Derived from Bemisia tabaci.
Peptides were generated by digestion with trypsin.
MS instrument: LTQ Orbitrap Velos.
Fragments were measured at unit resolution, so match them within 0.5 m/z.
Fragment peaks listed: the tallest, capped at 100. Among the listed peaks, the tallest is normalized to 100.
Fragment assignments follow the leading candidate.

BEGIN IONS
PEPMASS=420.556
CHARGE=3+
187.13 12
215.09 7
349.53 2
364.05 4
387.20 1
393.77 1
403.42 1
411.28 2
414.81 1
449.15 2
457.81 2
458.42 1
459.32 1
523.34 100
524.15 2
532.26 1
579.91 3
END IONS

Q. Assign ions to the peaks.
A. 457.81 -> y7++, 523.34 -> y8++ +M, 349.53 -> y8+++, 579.91 -> y9++ +L, 215.09 -> b2 +TL, 187.13 -> a2

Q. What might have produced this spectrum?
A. TLMQLDVFHR
Assignment confidence: high

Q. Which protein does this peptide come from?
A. Fatty acid synthase (BEMITA_LOCUS7657, A0A9P0F5D1), residues 543 to 552 (shared; other genes: 1).

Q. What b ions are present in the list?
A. b2.